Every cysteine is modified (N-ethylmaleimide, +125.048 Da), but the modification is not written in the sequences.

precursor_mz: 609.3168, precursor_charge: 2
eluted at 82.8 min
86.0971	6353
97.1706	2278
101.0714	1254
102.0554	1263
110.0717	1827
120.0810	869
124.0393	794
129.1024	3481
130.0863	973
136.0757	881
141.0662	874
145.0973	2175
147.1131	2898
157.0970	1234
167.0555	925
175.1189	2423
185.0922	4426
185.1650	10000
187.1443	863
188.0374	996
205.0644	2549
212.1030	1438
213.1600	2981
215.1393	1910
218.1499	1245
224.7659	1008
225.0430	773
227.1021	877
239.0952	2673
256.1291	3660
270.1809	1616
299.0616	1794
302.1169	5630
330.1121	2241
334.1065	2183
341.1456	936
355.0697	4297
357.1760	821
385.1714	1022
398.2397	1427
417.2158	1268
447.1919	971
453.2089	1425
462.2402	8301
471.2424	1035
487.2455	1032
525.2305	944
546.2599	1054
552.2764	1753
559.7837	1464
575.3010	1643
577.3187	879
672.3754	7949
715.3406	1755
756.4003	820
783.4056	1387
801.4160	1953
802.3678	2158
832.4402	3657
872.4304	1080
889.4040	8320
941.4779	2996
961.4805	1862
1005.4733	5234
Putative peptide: VLGM(ox)EPLPAM(ox)K
Probability correct: 99%
PTMs: oxidation on M4 and oxidation on M10 | Precursor error: -0.4 ppm | Bond coverage: 7 of 10 | Organism: Drosophila melanogaster | Order taken from the database: P6-L7, P8-M10
Fragment annotation: 86.0971 [Imm-L/I], 102.0554 [Imm-E], 129.1024 [y_1-18], 130.0863 [y_1-17], 147.1131 [y_1], 185.1650 [a_2], 213.1600 [b_2], 270.1809 [b_3], 334.1065 [internal-GM(ox)E], 398.2397 [y_4-64], 417.2158 [b_4], 447.1919 [internal-LGM(ox)E], 462.2402 [y_4], 546.2599 [b_5], 559.7837 [y_10^2], 577.3187 [prec-64^2], 672.3754 [y_6], 756.4003 [b_7], 783.4056 [y_7-18], 801.4160 [y_7], 941.4779 [y_9-64], 1005.4733 [y_9]
Probable co-eluting peptide: TCSSYVYDR (2+), giving 175.1189 [y_1], 330.1121 [b_2], 453.2089 [y_3], 552.2764 [y_4], 715.3406 [y_5], 889.4040 [y_7]

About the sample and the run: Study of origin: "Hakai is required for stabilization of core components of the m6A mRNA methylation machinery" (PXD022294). The sample under study is from Drosophila melanogaster. Recorded for this sample: strain: S2R+; material: cells; genotype: control knockdown (lacZ dsRNA). Protein digestion was performed with trypsin. Instrument: Q Exactive Plus; fragmentation: HCD.